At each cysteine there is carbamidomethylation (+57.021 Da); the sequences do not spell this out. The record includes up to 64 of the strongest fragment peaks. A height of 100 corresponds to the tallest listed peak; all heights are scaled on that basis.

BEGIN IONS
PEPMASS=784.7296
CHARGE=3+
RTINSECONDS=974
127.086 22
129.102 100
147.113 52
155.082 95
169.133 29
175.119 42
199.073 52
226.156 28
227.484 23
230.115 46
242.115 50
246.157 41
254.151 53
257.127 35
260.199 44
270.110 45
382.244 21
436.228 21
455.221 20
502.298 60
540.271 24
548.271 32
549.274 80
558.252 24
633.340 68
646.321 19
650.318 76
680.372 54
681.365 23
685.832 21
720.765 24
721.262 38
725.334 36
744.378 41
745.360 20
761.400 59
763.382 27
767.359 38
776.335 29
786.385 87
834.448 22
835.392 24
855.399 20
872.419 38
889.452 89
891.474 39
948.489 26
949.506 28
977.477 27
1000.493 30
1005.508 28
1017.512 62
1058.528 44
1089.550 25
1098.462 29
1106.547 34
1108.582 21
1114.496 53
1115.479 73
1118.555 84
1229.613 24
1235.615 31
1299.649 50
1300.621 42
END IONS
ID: GPVKPSGGPGGGGTQTQQQMNQLK [very high]
Modified residues: none | Theoretical neutral mass: 2351.1652 Da | Mass error: +0.8 ppm | Matched intensity: 49% | Backbone bonds with an ion: 17 of 23 | Organism: Bos taurus | Observed mass: 2351.167 Da | Order taken from the database: G1-P2, P5-G8, P9-G10, N21-Q22
Labelled peaks:
a2 127.086
y1-H2O 129.102
y1 147.113
b2 155.082
a3 226.156
int TQ 230.115
int PSG 242.115
b3 254.151
y2 260.199
b4 382.244
y4 502.298
y5 633.340
b8 680.372
y6-NH3 744.378
y6 761.400
b10 834.448
y7-NH3 872.419
y7 889.452
b11 891.474
b12 948.489
y8-NH3 1000.493
b13 1005.508
y8 1017.512
b14-NH3 1089.550
b14 1106.547
y9 1118.555
y10-NH3 1229.613

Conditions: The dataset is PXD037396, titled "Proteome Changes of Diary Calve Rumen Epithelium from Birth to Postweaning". The biological source of the sample is Bos taurus. Sample conditions: strain: Holstein; material: rumen epithelium. The protein sample was treated with trypsin for digestion. Run on Q Exactive HF, fragmented with HCD.